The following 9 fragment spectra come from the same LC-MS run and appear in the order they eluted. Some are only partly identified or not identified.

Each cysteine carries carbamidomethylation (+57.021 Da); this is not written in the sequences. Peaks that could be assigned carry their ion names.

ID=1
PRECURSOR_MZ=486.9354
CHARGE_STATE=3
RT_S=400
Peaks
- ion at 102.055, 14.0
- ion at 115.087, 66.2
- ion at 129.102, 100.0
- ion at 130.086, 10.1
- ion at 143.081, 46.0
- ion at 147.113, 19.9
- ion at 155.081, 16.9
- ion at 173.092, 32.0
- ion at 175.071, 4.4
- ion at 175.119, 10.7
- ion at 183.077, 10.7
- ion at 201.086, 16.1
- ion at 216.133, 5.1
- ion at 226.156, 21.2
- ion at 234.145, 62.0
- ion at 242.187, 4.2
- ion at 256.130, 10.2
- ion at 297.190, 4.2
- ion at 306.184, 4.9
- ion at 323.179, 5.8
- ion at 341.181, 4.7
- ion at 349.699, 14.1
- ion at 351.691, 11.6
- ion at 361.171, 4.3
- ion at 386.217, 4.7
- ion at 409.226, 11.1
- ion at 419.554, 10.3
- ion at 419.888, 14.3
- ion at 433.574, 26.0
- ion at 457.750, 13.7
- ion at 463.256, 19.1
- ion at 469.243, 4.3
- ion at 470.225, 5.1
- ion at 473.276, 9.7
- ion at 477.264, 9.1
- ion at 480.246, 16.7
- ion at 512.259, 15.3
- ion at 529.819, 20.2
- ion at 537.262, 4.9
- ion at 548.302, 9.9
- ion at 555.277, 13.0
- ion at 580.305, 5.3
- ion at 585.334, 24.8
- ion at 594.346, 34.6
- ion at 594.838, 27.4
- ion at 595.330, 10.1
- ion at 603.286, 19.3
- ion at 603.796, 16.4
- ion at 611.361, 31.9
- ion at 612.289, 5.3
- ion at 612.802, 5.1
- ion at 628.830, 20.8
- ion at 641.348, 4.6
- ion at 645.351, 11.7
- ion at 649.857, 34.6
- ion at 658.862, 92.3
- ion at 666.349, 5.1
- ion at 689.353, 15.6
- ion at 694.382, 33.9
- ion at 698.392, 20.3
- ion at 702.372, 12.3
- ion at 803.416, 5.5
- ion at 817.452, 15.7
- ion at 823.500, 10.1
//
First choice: no reliable match

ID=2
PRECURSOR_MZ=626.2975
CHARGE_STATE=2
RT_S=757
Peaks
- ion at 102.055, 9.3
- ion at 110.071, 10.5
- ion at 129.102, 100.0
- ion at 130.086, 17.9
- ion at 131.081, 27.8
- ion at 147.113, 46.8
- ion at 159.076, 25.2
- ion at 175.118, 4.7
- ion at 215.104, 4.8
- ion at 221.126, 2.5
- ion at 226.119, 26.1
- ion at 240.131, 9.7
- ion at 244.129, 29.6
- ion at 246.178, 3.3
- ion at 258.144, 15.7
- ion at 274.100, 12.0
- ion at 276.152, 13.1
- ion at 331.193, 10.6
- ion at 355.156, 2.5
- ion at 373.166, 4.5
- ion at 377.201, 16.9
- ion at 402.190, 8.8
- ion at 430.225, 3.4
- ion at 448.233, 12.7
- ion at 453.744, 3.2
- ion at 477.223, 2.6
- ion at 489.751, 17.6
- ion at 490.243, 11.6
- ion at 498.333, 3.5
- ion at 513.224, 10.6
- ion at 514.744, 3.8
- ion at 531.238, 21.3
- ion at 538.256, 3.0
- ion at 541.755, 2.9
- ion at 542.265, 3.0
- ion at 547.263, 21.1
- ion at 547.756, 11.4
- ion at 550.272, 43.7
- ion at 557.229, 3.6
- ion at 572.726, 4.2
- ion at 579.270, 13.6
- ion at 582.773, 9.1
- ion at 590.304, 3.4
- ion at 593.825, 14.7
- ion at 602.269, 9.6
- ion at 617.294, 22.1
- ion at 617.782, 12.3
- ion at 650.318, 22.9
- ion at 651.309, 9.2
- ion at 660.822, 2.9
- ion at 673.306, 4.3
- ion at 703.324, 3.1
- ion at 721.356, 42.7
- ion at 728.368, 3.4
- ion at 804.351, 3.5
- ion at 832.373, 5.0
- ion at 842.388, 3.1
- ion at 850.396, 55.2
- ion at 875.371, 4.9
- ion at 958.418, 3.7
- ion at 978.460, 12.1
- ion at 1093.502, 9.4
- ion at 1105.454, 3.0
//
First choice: no confident match

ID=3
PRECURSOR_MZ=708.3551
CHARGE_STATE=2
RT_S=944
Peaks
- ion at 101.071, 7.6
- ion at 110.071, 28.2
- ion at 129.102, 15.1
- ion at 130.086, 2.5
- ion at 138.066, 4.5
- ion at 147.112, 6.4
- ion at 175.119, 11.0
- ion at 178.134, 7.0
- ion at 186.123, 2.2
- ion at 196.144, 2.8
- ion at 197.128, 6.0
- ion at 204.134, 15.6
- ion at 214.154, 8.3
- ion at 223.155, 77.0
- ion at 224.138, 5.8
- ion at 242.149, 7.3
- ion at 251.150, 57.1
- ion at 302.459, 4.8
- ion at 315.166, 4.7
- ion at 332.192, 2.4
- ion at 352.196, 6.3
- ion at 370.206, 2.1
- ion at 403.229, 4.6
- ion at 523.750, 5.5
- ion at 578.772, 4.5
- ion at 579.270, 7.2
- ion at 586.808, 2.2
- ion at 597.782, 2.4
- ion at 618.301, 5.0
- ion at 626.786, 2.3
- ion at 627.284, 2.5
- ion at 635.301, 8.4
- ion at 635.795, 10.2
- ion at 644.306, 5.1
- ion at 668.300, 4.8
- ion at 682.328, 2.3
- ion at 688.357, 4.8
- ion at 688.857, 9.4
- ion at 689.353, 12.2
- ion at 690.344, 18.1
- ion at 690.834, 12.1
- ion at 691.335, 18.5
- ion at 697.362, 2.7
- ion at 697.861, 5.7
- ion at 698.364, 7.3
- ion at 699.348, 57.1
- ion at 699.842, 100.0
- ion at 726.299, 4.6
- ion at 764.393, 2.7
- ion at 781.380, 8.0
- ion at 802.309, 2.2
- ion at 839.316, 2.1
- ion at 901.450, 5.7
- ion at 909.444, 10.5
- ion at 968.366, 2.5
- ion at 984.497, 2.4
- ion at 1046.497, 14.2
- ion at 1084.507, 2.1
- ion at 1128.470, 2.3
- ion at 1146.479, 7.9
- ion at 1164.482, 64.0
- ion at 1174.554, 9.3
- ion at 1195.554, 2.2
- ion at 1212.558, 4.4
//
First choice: not identified

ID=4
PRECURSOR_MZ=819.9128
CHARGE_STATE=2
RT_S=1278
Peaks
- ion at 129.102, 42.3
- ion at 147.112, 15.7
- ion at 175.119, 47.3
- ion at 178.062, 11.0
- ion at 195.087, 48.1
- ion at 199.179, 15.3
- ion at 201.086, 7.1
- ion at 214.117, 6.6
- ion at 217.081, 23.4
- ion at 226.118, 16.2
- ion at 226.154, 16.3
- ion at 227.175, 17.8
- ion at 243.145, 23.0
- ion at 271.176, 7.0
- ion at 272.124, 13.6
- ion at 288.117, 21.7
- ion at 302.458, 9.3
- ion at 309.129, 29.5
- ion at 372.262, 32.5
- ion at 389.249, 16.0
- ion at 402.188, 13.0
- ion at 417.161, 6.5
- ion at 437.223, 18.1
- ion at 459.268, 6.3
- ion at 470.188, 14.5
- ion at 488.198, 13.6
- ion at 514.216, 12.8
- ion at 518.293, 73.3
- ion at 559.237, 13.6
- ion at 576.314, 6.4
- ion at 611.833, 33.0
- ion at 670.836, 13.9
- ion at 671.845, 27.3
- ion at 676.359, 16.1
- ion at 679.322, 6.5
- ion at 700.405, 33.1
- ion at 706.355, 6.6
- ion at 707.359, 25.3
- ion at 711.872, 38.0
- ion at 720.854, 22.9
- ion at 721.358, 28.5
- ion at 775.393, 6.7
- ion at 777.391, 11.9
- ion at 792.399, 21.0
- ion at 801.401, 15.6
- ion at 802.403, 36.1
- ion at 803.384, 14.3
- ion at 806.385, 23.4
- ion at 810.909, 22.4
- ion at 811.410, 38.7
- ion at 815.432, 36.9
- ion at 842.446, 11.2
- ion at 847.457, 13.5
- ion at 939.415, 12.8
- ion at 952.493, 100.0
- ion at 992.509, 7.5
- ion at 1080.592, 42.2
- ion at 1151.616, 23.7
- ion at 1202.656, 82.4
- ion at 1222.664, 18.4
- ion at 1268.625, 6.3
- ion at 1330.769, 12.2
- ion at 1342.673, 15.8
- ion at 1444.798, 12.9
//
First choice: not identified
Seems to contain ions of: GHNKPITVLTTSQDK, charge 2, m/z 819.95; its peaks: 147.112 is y1 | 195.087 is b2 | 309.129 is b3 | 437.223 is b4 | 679.322 is y6 | 1202.656 is y11 | 1444.798 is y13

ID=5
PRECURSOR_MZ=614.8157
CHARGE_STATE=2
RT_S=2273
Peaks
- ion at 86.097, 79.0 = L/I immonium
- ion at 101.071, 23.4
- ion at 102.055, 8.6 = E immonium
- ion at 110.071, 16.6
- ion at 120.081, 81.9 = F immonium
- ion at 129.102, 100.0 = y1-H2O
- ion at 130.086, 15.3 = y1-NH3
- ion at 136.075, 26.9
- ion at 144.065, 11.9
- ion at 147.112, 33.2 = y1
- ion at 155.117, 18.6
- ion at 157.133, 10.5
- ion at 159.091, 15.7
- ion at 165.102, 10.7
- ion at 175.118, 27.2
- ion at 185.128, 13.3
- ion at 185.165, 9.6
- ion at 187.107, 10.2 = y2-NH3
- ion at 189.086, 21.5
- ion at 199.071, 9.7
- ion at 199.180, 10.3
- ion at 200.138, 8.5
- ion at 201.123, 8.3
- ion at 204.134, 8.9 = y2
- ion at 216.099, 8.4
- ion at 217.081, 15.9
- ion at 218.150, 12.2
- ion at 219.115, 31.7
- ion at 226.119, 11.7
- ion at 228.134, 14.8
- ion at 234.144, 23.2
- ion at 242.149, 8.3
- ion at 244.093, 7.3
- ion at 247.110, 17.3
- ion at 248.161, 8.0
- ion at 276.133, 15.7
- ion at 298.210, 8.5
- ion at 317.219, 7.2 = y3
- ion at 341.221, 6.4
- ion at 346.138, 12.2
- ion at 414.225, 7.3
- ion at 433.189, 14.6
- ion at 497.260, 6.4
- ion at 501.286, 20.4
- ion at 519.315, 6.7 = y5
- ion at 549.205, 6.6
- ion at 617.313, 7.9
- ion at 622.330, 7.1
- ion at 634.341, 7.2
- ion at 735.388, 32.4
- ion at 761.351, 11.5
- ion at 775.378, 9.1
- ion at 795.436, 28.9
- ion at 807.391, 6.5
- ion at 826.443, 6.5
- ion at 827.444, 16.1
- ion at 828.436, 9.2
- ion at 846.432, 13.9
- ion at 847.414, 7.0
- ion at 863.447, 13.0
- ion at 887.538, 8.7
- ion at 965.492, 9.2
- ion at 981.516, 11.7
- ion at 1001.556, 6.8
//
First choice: KSFEMSTTLGK [75%]

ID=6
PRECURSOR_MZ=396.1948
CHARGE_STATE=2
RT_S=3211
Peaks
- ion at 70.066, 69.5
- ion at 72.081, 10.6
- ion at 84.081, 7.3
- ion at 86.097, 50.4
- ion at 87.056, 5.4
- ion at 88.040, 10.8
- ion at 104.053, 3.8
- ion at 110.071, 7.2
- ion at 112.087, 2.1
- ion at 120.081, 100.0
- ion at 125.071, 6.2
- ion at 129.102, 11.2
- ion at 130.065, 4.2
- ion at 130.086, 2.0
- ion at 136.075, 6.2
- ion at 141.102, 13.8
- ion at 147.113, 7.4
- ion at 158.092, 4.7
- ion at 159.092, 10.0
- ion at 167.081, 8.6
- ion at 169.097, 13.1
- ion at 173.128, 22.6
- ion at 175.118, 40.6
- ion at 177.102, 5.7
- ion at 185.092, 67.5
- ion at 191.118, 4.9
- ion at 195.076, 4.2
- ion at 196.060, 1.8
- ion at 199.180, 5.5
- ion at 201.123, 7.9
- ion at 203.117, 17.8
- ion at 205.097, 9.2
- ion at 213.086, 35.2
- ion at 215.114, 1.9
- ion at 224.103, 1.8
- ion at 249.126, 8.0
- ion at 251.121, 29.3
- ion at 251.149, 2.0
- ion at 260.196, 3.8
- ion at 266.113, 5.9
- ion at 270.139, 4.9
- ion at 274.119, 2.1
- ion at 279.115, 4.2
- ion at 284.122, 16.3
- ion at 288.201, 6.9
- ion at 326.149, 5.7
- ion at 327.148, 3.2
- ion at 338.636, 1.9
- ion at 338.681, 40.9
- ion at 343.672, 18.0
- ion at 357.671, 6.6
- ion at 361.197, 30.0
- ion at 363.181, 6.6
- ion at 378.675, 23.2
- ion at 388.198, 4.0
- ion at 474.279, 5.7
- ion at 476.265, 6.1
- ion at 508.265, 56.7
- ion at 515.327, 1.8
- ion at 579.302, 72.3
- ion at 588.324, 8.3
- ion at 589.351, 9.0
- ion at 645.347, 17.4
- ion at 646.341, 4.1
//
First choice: no reliable match

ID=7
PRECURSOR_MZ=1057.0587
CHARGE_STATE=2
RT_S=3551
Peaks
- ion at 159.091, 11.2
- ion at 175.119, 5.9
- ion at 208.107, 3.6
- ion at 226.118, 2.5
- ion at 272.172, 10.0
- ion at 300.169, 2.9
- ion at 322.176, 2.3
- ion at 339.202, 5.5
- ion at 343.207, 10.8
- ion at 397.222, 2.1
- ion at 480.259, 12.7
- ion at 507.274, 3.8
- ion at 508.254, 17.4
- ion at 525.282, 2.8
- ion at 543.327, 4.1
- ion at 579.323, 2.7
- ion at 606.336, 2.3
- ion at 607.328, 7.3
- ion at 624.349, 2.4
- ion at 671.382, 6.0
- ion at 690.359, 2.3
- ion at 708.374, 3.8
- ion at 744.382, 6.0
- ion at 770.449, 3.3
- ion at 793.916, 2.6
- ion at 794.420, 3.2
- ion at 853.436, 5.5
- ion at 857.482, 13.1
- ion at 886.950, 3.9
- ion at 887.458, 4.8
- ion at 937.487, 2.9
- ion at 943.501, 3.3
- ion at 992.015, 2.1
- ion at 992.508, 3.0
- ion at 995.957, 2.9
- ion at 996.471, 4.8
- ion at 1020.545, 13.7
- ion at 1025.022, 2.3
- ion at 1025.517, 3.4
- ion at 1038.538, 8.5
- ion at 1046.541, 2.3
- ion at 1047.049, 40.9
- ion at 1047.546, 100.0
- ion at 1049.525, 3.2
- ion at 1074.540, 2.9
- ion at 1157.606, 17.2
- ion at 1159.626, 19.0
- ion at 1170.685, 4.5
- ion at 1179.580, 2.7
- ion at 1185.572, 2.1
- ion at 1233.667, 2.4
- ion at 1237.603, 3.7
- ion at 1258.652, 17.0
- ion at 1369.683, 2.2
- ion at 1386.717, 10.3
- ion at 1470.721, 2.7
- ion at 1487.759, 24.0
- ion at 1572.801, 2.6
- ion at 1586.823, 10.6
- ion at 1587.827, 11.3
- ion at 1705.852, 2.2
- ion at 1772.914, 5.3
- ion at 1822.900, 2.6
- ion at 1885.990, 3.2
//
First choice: no peptide assigned

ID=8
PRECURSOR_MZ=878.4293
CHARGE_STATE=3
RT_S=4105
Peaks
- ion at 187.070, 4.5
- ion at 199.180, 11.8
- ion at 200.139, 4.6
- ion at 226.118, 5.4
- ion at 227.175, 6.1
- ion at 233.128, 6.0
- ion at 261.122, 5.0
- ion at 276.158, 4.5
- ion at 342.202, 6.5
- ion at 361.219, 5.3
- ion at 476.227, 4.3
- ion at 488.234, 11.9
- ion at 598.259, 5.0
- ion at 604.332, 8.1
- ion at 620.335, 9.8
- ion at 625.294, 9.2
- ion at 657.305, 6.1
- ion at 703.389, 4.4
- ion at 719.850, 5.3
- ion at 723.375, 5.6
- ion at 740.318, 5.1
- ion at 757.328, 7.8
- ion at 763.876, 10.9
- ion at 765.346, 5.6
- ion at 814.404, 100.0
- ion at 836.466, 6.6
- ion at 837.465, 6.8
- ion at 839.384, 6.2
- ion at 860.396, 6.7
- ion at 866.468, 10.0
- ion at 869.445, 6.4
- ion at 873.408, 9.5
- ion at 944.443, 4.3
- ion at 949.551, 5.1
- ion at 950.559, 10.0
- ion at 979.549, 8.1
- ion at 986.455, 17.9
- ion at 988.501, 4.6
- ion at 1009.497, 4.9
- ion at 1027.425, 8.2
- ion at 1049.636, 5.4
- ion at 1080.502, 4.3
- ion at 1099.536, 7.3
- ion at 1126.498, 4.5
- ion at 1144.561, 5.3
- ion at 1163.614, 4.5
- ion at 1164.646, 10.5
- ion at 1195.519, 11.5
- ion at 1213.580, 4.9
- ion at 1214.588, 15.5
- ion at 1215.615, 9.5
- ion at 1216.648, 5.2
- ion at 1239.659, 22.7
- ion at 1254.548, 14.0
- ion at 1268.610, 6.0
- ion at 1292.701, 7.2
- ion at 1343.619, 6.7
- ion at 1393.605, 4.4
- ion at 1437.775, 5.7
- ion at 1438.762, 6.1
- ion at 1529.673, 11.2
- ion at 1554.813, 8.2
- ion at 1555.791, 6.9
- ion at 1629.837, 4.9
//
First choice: unidentified
Seems to contain ions of: LLDAEDIFVDHPDEK, charge 2, m/z 878.43; its peaks: 227.175 is b2 | 276.158 is y2 | 342.202 is b3 | 488.234 is y4 | 625.294 is y5 | 657.305 is b6 | 740.318 is y6 | 839.384 is y7 | 986.455 is y8 | 1099.536 is y9 | 1268.610 is b11 | 1343.619 is y11 | 1529.673 is y13

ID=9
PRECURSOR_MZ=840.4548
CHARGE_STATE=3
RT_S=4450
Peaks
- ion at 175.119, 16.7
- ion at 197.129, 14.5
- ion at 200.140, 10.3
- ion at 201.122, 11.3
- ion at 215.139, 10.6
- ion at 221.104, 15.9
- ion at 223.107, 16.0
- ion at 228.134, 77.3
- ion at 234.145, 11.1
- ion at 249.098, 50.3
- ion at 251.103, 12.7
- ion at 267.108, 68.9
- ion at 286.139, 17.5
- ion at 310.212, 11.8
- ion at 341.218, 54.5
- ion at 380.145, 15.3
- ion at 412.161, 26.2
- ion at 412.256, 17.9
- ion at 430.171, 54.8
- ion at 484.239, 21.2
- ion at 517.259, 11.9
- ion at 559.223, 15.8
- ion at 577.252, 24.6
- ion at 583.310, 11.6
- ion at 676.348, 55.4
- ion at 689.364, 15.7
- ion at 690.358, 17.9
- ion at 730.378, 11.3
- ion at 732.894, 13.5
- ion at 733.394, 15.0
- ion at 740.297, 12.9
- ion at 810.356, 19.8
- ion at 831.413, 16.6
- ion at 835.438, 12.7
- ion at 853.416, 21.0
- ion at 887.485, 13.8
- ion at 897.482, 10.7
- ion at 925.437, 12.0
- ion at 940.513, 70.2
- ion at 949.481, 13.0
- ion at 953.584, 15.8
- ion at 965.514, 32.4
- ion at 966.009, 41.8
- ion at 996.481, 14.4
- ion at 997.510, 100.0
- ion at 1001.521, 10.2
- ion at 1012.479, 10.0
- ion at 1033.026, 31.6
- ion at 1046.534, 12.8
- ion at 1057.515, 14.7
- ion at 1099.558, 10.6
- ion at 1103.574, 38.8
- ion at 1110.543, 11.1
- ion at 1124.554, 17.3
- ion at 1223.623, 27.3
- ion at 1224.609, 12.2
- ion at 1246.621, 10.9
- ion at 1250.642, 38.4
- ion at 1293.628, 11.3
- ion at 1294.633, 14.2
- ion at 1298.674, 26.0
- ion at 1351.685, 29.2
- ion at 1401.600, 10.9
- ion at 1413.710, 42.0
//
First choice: not identified
Seems to contain ions of: EHYFYPLFVSYSK, charge 2, m/z 840.41; its peaks: 234.145 is y2 | 267.108 is b2 | 430.171 is b3 | 484.239 is y4 | 583.310 is y5 | 730.378 is y6 | 940.513 is y8 | 1103.574 is y9 | 1250.642 is y10 | 1413.710 is y11

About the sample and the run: Taxonomy: Nasonia vitripennis. The proteins were cleaved with trypsin. Mass spectrometer used: Q Exactive HF.